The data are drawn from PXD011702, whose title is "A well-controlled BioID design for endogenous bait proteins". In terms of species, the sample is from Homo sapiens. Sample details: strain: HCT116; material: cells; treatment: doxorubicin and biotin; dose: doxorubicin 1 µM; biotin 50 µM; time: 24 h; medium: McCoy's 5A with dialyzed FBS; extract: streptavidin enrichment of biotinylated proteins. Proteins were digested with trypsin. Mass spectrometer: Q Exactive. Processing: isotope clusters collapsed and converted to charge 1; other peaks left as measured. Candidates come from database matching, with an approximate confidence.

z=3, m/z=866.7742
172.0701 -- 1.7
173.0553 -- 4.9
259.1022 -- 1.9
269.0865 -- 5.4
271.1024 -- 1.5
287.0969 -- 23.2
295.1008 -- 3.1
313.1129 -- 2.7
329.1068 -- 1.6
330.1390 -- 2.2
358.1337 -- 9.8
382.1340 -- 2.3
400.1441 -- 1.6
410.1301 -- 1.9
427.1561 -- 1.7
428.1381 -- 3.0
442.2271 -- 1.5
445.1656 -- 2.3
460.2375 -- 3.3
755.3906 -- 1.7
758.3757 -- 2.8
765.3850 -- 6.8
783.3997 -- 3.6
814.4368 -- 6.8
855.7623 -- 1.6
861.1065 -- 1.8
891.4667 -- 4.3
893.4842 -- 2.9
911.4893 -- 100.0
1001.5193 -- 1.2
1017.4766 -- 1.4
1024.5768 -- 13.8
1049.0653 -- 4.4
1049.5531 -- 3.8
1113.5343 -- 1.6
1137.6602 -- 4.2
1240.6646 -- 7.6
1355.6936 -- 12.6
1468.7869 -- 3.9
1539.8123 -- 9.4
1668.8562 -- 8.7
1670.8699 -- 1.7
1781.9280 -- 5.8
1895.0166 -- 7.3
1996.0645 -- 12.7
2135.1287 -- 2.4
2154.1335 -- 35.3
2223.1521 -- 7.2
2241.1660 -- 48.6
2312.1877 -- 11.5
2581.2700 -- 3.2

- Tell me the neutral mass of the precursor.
  2597.301 Da, from (m/z − 1.00728) × 3.

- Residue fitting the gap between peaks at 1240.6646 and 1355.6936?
  Gap of 115.0290 observed, consistent with residue mass 115.0269 for aspartate (D).

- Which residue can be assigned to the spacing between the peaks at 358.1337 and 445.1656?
  The spacing of 87.0319 matches serine (S), whose residue mass is 87.0320.

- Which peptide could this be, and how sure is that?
  DGNASGTTLLEALDCILPPTRPTDK - 0.99

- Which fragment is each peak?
  y4 (460.2375) | y7 (814.4368) | y8 (911.4893) | y9 (1024.5768) | y10 (1137.6602) | y11 (1240.6646) | y12 (1355.6936) | y13 (1468.7869) | y14 (1539.8123) | y15 (1668.8562) | y16 (1781.9280) | y16 2+ (891.4667) | y17 (1895.0166) | y18 (1996.0645) | y19 2+ (1049.0653) | y20 (2154.1335) | y21 (2241.1660) | y22 (2312.1877) | b2 (173.0553) | b3 (287.0969) | b4 (358.1337) | b5 (445.1656) | y4-H2O (442.2271) | y8-H2O (893.4842) | y21-H2O (2223.1521) | b3-H2O (269.0865) | b5-H2O (427.1561) | b5-NH3 (428.1381) | a3 (259.1022) | a4 (330.1390) | internal GN (172.0701)